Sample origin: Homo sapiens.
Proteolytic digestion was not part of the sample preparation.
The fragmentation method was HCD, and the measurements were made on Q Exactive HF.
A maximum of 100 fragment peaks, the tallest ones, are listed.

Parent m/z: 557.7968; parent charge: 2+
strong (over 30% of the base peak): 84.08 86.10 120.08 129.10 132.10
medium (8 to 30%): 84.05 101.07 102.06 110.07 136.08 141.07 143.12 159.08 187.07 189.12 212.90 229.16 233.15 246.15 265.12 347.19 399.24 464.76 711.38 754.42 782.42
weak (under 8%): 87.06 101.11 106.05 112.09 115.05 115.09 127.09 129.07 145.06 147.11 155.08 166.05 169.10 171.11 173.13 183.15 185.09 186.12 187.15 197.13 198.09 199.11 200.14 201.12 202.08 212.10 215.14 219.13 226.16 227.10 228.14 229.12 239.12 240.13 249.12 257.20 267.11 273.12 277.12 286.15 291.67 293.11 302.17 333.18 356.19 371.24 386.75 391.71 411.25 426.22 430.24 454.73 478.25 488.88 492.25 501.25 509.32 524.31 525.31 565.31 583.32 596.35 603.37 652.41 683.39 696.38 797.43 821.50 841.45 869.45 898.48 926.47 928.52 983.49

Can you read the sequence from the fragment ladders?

Neutral mass 1113.579 Da (precursor m/z 557.7968, 2+).

Series: y; read from: C-terminus; start: water plus a proton (19.018):
y1 132.10: +113.08 = L/I
y2 189.12: +57.02 = G
y3 246.15: +57.03 = G
y4 333.18: +87.03 = S
Remaining mass between the last y ion and MH+: 781.41 = unidentified residues

b ions read from the N-terminal end; the starting point is a proton (1.007):
b2 286.15: +285.14 = a gap (could be E + R, or V + W, in either order)
b3 399.24: +113.09 = L/I
b5 583.32: +184.08 = a gap (could be P + S, in either order)
b6 711.38: +128.06 = Q
b7 782.42: +71.04 = A
b8 869.45: +87.03 = S
b9 926.47: +57.02 = G
b10 983.49: +57.02 = G
From: last b ion; to: whole peptide (MH+ - H2O); difference: 113.09 = L/I

Together the steps give <gap 285.14>L<gap 184.08>QASGGL, with each open stretch written as its mass. Leu and Ile weigh the same, so both are written L.

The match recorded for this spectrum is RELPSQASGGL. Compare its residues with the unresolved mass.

285.14: RE, 285.144 by calculation
184.08: PS, 184.085 by calculation
Its calculated mass is 1113.578 Da, and the precursor gives 1113.579.

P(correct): 99%
Marked peaks: 132.10 is y1 | 189.12 is y2 | 246.15 is y3 | 333.18 is y4 | 286.15 is b2 | 399.24 is b3 | 583.32 is b5 | 711.38 is b6 | 356.19 is b6(2+) | 782.42 is b7 | 391.71 is b7(2+) | 869.45 is b8 | 926.47 is b9 | 983.49 is b10 | 492.25 is b10(2+) | 171.11 is y2-18 | 228.14 is y3-18 | 565.31 is b5-18 | 347.19 is b6-18(2+) | 426.22 is b8-18(2+) | 454.73 is b9-18(2+) | 371.24 is a3 | 683.39 is a6 | 754.42 is a7 | 841.45 is a8 | 898.48 is a9 | 202.08 is int. SGG | 273.12 is int. ASGG | 84.05 is imm E-18 | 86.10 is imm L/I | 101.07 is imm Q | 102.06 is imm E | 112.09 is imm R-17